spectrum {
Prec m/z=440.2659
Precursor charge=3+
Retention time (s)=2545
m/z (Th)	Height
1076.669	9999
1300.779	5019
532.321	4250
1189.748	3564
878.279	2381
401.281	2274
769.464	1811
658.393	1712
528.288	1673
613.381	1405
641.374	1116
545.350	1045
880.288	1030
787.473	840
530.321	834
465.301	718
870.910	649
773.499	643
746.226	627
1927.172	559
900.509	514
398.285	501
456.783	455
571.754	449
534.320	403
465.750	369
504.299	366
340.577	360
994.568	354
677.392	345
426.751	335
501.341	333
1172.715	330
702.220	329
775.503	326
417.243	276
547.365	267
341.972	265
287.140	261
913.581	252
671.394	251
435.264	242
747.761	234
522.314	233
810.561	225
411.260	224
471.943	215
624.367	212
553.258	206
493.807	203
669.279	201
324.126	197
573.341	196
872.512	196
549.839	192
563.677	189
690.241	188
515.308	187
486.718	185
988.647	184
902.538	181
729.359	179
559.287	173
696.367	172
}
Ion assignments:
ion	m/z
y3	401.281
y4	532.321
y6	773.499
y7(2+)	465.301
y8	1076.669
y9	1189.748
b6	787.473
y7-NH3(2+)	456.783
y8-NH3(2+)	530.321
y9-NH3	1172.715
b4-H2O	528.288
b5-H2O	641.374
b6-H2O	769.464
b7-H2O	900.509
RLK internal	398.285
FRLK internal	545.350
Rank 1: EIFRLKMILR
Certainty: 99%
Mods: none; Mass error: -14.9 ppm; Intensity explained: 56%; Cleavages seen: 6 of 9; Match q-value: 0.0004; Observed mass: 1317.776 Da

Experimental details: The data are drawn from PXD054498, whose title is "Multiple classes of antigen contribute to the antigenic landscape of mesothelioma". Organism(s): Homo sapiens. Experimental condition: material: pleural effusion cells; clinical group: epithelioid malignant pleural mesothelioma; extract: HLA class I peptides (W6/32 immunoprecipitation). Undigested sample; no protease applied. Acquired on Bruker Daltonics timsTOF series.